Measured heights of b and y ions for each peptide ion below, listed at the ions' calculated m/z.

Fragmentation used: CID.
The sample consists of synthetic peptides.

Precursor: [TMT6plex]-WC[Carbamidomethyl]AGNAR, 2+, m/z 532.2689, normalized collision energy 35
175.119 (47) (y_1)
209.114 (1) (y_4²⁺)
246.156 (7) (y_2)
324.648 (7) (y_6²⁺)
360.199 (8) (y_3)
416.250 (31) (b_1)
417.220 (24) (y_4)
488.258 (100) (y_5)
576.280 (29) (b_2)
647.317 (39) (b_3)
648.288 (53) (y_6)
704.339 (65) (b_4)
818.382 (42) (b_5)
889.419 (46) (b_6)

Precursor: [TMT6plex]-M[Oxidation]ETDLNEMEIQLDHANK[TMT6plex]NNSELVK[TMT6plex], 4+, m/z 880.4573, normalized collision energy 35
376.276 (40) (y_1)
475.344 (30) (y_2)
571.333 (40) (y_11³⁺)
588.428 (40) (y_3)
607.296 (10) (b_3)
609.676 (20) (y_12³⁺)
647.370 (20) (y_13³⁺)
695.427 (30) (y_8²⁺)
717.471 (10) (y_4)
722.323 (50) (b_4)
727.751 (50) (y_15³⁺)
752.448 (90) (y_9²⁺)
770.765 (20) (y_16³⁺)
787.967 (90) (y_10²⁺)
804.503 (30) (y_5)
814.446 (30) (y_17³⁺)
829.747 (90) (b_17³⁺)
835.407 (50) (b_5)
856.496 (90) (y_11²⁺)
857.460 (60) (y_18³⁺)
867.761 (90) (b_18³⁺)
905.775 (20) (b_19³⁺)
914.010 (100) (y_12²⁺)
918.546 (30) (y_6)
933.169 (70) (y_20³⁺)
949.450 (20) (b_6)
970.552 (80) (y_13²⁺)
971.511 (40) (y_21³⁺)
972.948 (20) (b_14²⁺)
977.800 (40) (b_21³⁺)
1008.466 (40) (b_15²⁺)
1015.495 (40) (b_22³⁺)
1032.589 (30) (y_7)
1034.581 (50) (y_14²⁺)
1048.518 (20) (b_23³⁺)
1065.488 (30) (b_16²⁺)
1078.492 (60) (b_7)
1091.123 (30) (y_15²⁺)
1155.645 (30) (y_16²⁺)
1209.533 (20) (b_8)
1338.575 (40) (b_9)

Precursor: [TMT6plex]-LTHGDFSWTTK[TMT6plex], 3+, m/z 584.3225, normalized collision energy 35
291.184 (3) (b_3²⁺)
319.695 (4) (b_4²⁺)
343.254 (3) (b_1)
376.276 (55) (y_1)
377.208 (58) (b_5²⁺)
382.729 (6) (y_4²⁺)
426.245 (2) (y_5²⁺)
444.302 (6) (b_2)
450.742 (77) (b_6²⁺)
477.323 (100) (y_2)
494.258 (64) (b_7²⁺)
499.779 (2) (y_6²⁺)
557.293 (29) (y_7²⁺)
587.298 (1) (b_8²⁺)
637.822 (30) (b_9²⁺)
638.382 (28) (b_4)
688.346 (16) (b_10²⁺)
704.857 (4) (y_10²⁺)
753.409 (12) (b_5)
764.450 (41) (y_4)
851.482 (18) (y_5)
900.478 (10) (b_6)
987.510 (9) (b_7)
998.551 (4) (y_6)
1173.589 (1) (b_8)

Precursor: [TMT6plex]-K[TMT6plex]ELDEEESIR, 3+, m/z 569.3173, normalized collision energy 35
175.119 (7) (y_1)
288.203 (2) (y_2)
294.218 (3) (b_1²⁺)
358.739 (25) (b_2²⁺)
375.235 (20) (y_3)
415.281 (10) (b_3²⁺)
472.794 (100) (b_4²⁺)
504.278 (16) (y_4)
537.316 (26) (b_5²⁺)
601.837 (34) (b_6²⁺)
633.320 (10) (y_5)
666.358 (54) (b_7²⁺)
709.874 (54) (b_8²⁺)
762.363 (34) (y_6)
766.416 (20) (b_9²⁺)
877.390 (6) (y_7)
944.582 (1) (b_4)
990.474 (6) (y_8)
1119.516 (2) (y_9)

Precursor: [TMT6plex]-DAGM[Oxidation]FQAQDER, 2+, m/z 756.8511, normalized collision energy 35
304.162 (100) (y_2)
345.197 (27) (b_1)
416.234 (8) (b_2)
419.188 (3) (y_3)
473.256 (6) (b_3)
547.247 (3) (y_4)
584.756 (2) (y_10²⁺)
618.284 (7) (y_5)
620.291 (10) (b_4)
746.343 (3) (y_6)
767.360 (5) (b_5)
893.411 (10) (y_7)
895.418 (12) (b_6)
966.455 (9) (b_7)
1040.447 (2) (y_8)
1094.514 (7) (b_8)
1097.468 (7) (y_9)
1168.505 (18) (y_10)
1209.541 (98) (b_9)
1338.583 (11) (b_10)

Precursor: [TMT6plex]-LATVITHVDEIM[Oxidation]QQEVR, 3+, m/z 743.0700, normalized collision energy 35
274.187 (11) (y_2)
403.230 (11) (y_3)
414.291 (16) (b_2)
483.303 (84) (b_7²⁺)
515.339 (11) (b_3)
531.289 (11) (y_4)
532.837 (58) (b_8²⁺)
590.350 (74) (b_9²⁺)
614.407 (26) (b_4)
631.806 (11) (y_10²⁺)
654.872 (95) (b_10²⁺)
659.347 (32) (y_5)
700.335 (47) (y_11²⁺)
711.414 (100) (b_11²⁺)
727.492 (95) (b_5)
784.931 (21) (b_12²⁺)
806.383 (32) (y_6)
807.401 (21) (y_13²⁺)
828.539 (68) (b_6)
848.961 (11) (b_13²⁺)
856.935 (5) (y_14²⁺)
907.459 (11) (y_15²⁺)
912.990 (16) (b_14²⁺)
919.467 (16) (y_7)
942.978 (11) (y_16²⁺)
965.598 (5) (b_7)
977.511 (47) (b_15²⁺)
1027.046 (42) (b_16²⁺)
1048.509 (21) (y_8)
1163.536 (74) (y_9)
1262.604 (26) (y_10)
1399.663 (5) (y_11)

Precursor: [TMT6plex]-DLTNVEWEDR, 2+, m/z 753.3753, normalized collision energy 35
290.146 (28) (y_2)
345.197 (33) (b_1)
367.659 (2) (y_5²⁺)
419.188 (3) (y_3)
458.281 (19) (b_2)
474.215 (1) (y_7²⁺)
559.329 (10) (b_3)
605.268 (67) (y_4)
673.372 (40) (b_4)
734.310 (25) (y_5)
772.440 (41) (b_5)
833.379 (11) (y_6)
901.483 (100) (b_6)
947.422 (13) (y_7)
1048.469 (23) (y_8)
1087.562 (22) (b_7)
1161.553 (33) (y_9)
1216.605 (34) (b_8)
1331.632 (59) (b_9)

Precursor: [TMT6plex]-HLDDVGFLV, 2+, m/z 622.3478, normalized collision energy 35
231.170 (6) (y_2)
405.221 (2) (b_5²⁺)
433.732 (21) (b_6²⁺)
435.260 (1) (y_4)
507.266 (100) (b_7²⁺)
534.329 (8) (y_5)
563.808 (89) (b_8²⁺)
595.340 (1) (b_3)
710.367 (2) (b_4)
809.435 (8) (b_5)
866.457 (13) (b_6)
1013.525 (29) (b_7)